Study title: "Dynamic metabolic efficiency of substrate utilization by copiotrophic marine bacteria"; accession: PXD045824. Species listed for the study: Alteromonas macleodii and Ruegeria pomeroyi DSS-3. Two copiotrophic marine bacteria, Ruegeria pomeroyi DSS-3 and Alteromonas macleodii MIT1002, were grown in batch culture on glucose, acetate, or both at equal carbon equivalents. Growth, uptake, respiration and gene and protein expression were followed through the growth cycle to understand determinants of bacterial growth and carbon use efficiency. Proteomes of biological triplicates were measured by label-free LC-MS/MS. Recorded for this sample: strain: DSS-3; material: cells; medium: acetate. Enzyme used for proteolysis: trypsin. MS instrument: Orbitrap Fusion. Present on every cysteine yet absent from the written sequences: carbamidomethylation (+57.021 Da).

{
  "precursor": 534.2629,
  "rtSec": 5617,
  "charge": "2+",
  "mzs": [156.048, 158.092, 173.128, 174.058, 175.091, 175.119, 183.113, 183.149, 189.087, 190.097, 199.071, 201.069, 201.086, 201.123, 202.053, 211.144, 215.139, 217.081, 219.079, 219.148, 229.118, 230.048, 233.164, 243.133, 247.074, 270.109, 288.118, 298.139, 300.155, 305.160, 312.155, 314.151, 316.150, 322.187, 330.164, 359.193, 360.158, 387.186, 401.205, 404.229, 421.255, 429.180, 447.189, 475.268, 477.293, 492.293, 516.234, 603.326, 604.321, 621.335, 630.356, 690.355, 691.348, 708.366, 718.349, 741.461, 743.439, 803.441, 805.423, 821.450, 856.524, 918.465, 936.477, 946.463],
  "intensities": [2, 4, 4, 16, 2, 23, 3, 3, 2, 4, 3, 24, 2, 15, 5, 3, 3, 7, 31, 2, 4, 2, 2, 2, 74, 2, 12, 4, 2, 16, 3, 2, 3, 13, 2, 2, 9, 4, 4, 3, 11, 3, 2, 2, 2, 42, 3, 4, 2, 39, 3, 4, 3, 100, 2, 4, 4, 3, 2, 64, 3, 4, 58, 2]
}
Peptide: MDLSEAVFR [99%]
Mods: none
Molecular formula: C46H74N12O15S
Calculated mass: 1066.5117 Da
Precursor mass error: -0.5 ppm
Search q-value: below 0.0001
Protein match: Integration host factor subunit alpha (ihfA, Q5LQJ4)
Protein positions: 9-17
Observed mass: 1066.511 Da
Residues the ladder does not order: none
Ion assignments:
175.12  y1+
322.19  y2+
421.26  y3+
492.29  y4+
621.34  y5+
708.37  y6+
821.45  y7+
936.48  y8+
247.07  b2+
360.16  b3+
447.19  b4+
158.09  y1-NH3+
305.16  y2-NH3+
404.23  y3-NH3+
475.27  y4-NH3+
603.33  y5-H2O+
690.36  y6-H2O+
803.44  y7-H2O+
918.47  y8-H2O+
429.18  b4-H2O+
219.08  a2+
173.13  internal LS-CO
183.11  internal LS-H2O
189.09  internal SE-CO
199.07  internal SE-H2O
201.09  internal EA
201.12  internal LS
217.08  internal SE
229.12  internal DL
270.11  internal SEA-H2O
288.12  internal SEA
298.14  internal DLS-H2O
300.16  internal EAV
312.16  internal LSE-H2O
316.15  internal DLS
330.16  internal LSE
387.19  internal SEAV
401.21  internal LSEA